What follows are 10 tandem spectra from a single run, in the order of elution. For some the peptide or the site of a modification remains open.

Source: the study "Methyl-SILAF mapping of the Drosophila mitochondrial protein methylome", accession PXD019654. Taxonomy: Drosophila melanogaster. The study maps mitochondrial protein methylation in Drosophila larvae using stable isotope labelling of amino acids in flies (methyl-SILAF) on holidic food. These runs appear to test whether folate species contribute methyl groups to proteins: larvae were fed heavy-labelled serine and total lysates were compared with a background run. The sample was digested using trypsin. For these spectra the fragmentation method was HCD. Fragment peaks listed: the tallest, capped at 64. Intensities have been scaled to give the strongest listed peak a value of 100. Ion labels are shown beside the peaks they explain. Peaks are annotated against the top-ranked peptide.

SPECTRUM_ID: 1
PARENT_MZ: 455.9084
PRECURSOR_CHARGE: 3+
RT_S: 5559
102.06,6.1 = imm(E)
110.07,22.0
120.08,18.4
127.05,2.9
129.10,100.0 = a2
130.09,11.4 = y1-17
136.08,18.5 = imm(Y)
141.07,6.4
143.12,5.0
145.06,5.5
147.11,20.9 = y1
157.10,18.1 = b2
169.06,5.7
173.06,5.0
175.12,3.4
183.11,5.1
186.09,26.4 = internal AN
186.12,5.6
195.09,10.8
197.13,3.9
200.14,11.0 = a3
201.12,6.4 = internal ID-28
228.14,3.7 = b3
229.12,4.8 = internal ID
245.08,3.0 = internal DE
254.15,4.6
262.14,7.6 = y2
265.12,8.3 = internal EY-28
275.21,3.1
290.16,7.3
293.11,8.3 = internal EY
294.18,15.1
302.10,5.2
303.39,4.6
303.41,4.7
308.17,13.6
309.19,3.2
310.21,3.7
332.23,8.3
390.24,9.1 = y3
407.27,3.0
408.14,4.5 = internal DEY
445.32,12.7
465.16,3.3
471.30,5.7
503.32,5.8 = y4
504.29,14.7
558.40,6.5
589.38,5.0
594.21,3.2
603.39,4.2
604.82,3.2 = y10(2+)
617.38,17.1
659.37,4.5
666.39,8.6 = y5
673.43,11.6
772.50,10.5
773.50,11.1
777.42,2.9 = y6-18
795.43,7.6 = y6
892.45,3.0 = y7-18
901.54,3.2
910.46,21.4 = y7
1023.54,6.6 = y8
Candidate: GVANIDEYLKDK as its M+1 isotope
How sure: secure
Monoisotopic mass: 1363.6983 Da; Backbone bonds with an ion: 10 of 11; Order not shown by the fragments: G1-V2

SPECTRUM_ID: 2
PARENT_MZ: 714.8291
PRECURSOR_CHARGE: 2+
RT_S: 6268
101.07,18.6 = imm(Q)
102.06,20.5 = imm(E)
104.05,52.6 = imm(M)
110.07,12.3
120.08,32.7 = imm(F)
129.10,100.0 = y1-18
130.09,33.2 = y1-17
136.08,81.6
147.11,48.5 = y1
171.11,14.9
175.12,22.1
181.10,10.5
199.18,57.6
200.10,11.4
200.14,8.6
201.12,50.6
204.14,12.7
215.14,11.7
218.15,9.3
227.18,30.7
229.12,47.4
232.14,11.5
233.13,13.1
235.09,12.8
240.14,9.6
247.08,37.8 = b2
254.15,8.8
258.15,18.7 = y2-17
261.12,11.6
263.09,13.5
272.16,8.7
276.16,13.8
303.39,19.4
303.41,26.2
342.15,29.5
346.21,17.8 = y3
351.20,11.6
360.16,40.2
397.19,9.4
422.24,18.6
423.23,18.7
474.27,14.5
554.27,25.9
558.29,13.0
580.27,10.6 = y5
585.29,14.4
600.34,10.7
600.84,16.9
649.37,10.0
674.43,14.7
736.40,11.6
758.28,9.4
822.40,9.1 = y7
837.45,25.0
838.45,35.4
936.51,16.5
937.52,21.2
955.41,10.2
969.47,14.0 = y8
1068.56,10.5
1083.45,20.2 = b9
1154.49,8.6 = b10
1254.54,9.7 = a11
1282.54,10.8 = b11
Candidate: MDVNFEIPDAQK and a sodium ion in place of a proton (+21.982 Da), position not fixed by the fragments
How sure: probable

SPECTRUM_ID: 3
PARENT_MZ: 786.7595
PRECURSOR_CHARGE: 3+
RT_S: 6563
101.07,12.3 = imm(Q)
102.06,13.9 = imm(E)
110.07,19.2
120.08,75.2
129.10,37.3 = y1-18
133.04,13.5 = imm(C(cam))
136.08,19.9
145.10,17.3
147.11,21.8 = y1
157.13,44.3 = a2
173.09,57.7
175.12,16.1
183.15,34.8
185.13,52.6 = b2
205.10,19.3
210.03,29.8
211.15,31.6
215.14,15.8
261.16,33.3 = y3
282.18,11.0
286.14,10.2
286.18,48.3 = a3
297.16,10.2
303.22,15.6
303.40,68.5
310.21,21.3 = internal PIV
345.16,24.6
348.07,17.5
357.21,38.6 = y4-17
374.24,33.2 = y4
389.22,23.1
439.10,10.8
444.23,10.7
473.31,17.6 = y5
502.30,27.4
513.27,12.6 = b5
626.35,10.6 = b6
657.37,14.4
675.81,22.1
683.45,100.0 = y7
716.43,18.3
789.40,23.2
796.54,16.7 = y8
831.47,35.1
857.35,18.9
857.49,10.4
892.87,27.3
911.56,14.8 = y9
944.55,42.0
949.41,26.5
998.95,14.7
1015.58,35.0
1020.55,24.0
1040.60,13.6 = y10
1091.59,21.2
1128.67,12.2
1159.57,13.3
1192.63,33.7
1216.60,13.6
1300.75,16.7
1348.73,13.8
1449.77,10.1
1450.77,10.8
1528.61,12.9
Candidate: ALEQALKGTASSC[Carbamidomethyl]EDIPIVIGGK as its M+1 isotope
How sure: secure
Monoisotopic mass: 2356.2308 Da; Backbone bonds with an ion: 11 of 22; Order not shown by the fragments: A1-L2, E3-A5, K7-C13, P17-I18

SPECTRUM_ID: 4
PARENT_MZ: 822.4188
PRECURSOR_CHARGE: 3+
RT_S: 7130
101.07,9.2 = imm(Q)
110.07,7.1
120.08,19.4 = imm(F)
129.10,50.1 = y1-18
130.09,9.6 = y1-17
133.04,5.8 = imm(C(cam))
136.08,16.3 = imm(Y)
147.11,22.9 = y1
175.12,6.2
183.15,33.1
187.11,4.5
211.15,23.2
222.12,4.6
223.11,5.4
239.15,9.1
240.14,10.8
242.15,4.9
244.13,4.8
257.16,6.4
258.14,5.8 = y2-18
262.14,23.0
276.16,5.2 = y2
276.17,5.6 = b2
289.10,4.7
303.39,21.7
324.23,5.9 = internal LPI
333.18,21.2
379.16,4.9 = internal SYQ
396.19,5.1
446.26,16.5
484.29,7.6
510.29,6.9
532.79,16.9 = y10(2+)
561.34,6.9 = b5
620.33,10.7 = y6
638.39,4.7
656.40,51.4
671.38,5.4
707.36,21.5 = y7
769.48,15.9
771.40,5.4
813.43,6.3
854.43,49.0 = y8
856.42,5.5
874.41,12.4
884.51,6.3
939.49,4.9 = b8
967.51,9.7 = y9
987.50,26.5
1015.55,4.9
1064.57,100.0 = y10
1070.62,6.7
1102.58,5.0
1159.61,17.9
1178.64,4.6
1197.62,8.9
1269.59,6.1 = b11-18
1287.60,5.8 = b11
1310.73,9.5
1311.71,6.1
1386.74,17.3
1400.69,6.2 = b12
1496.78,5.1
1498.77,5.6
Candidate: FKSVVSYQC[Carbamidomethyl]STLPIFSGSTVEK as its M+1 isotope
How sure: probable
Monoisotopic mass: 2463.2356 Da; Backbone bonds with an ion: 11 of 21; Order not shown by the fragments: F1-K2, S3-V5, S6-Q8, C9-T11, G17-V20

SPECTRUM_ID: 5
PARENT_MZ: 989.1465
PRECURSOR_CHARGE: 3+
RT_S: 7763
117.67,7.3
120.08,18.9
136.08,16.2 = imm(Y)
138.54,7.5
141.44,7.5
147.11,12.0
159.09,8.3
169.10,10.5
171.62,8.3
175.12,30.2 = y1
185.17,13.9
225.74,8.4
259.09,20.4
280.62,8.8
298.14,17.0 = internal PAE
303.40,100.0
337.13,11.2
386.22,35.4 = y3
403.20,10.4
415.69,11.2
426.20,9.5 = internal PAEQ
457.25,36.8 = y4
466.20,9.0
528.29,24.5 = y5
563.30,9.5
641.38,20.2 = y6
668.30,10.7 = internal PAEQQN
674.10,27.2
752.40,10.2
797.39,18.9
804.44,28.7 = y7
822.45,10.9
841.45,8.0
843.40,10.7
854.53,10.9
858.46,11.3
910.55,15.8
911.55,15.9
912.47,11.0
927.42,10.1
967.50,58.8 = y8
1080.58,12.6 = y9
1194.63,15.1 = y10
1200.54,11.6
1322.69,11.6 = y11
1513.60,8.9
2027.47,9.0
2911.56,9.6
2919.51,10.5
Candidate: M[Oxidation]SLEEYYNAVPAEQQNIYYLAAPNR as its M+2 isotope
How sure: favoured
Lower-ranked matches: MSLEEYYNAVP[Oxidation]AEQQNIYYLAAPNR as its M+2 isotope [outside chance]
The fragments leave the site open.

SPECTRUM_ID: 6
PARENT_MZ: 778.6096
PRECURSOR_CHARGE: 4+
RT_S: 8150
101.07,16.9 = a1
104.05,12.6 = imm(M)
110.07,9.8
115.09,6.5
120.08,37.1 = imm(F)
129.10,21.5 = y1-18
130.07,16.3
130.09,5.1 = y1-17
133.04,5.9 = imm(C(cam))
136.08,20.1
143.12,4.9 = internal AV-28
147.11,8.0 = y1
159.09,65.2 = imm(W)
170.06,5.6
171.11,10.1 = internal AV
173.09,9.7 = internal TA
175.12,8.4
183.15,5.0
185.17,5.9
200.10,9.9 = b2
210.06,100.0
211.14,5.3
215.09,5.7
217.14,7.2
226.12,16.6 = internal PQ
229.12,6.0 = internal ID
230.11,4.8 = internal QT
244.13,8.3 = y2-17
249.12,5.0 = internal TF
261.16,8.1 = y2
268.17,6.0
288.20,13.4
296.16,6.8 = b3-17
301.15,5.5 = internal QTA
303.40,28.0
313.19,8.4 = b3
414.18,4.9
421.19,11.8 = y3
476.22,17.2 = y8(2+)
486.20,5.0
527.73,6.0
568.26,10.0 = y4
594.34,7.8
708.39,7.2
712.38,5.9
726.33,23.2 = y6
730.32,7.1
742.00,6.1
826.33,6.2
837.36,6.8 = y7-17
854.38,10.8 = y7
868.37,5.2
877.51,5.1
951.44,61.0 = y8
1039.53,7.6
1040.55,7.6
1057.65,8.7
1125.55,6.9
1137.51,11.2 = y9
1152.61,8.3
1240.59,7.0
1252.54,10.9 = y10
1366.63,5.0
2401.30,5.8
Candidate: QAIDDDANQTAQMTAAVLDWPQGTFC[Carbamidomethyl]NK as its M+2 isotope
How sure: favoured

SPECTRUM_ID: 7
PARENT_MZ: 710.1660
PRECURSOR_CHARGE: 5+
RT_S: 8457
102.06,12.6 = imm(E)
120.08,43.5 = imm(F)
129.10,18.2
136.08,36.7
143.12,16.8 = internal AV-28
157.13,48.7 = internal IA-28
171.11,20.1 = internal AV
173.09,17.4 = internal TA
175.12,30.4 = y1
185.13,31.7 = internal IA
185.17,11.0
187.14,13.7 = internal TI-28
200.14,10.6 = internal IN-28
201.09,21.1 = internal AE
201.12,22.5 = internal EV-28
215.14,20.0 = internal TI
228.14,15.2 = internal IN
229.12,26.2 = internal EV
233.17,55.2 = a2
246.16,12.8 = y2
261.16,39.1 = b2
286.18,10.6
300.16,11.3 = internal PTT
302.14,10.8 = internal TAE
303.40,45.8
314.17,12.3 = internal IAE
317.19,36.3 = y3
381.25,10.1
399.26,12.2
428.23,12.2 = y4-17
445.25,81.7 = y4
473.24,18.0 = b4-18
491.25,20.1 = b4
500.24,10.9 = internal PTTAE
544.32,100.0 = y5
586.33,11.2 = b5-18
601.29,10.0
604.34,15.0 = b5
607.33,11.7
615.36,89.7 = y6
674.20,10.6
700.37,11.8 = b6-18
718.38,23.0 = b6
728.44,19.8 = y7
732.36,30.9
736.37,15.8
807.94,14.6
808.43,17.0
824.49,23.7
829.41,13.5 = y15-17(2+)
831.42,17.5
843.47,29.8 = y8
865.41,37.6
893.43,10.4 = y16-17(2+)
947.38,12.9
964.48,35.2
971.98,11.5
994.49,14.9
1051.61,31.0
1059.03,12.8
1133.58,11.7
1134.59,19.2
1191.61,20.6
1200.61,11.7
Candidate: IFETINPTTAEVIAEIQC[Carbamidomethyl]ADKEDIDIAVQAAR as its M+2 isotope
How sure: uncertain
Lower-ranked matches: IFETINPTTAEVIAEIQ[Deamidated]C[Carbamidomethyl]ADKEDIDIAVQAAR as its M+1 isotope [outside chance]
Either deamidation, or the instrument picked a heavier isotope.

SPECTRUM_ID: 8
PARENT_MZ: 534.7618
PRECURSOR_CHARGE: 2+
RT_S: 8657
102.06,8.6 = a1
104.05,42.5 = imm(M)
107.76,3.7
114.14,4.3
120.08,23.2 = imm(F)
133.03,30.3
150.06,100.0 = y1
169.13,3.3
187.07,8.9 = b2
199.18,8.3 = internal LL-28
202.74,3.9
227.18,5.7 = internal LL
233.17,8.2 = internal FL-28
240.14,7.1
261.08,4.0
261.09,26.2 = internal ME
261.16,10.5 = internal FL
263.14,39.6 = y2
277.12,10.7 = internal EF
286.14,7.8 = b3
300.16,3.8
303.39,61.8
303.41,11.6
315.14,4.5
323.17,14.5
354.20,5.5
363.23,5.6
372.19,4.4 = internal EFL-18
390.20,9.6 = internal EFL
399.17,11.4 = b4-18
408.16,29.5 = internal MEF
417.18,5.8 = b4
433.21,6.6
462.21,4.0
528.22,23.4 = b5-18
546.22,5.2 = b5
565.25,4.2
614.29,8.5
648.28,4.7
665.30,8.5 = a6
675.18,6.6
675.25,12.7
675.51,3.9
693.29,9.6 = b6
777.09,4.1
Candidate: EGVMEFLLM
How sure: secure
Monoisotopic mass: 1067.5031 Da; Backbone bonds with an ion: 7 of 8; Order not shown by the fragments: E1-G2

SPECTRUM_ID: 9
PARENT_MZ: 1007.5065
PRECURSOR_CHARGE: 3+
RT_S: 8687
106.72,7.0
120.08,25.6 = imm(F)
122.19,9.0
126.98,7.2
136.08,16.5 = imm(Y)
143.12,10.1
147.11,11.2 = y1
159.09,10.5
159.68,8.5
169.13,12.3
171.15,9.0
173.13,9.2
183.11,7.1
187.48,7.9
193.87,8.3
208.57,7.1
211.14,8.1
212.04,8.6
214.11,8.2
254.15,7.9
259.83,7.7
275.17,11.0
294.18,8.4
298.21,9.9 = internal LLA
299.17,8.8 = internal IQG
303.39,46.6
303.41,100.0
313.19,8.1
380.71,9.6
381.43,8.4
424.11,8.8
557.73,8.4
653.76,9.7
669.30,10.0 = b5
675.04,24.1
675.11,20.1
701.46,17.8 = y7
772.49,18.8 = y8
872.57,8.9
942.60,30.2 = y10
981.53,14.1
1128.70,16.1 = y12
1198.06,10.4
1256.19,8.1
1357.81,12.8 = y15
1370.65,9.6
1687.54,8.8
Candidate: YRDSFC[Carbamidomethyl]TFNDDIQGTASVAVAGLLASLK as its M+1 isotope
How sure: probable
Monoisotopic mass: 3018.4757 Da; Backbone bonds with an ion: 7 of 27; Order not shown by the fragments: Y1-F5, C6-Q13, G14-A16, S17-V18, A19-V20, G22-L27

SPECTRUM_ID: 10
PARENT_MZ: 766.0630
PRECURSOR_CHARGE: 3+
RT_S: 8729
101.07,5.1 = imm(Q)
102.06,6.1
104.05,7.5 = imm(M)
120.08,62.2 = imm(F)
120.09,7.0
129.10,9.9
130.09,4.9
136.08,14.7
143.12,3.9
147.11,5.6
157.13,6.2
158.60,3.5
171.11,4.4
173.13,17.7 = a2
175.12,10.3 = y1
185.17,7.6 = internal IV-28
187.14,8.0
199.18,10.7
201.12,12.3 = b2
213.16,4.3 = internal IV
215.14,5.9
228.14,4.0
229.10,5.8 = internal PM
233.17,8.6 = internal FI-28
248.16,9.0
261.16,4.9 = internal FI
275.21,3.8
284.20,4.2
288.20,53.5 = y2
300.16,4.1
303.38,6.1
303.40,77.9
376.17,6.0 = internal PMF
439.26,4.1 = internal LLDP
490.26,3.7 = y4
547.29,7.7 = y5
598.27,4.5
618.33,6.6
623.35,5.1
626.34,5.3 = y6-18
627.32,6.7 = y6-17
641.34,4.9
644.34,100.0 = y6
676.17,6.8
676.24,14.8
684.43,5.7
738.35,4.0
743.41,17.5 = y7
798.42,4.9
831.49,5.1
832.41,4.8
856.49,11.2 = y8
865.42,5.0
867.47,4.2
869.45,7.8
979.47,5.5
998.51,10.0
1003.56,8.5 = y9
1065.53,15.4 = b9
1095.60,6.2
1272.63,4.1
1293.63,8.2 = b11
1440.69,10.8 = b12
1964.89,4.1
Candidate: SIMEQLLLDPMFIVPGSDIR + a sodium ion in place of a proton (+21.982 Da) (site open)
How sure: probable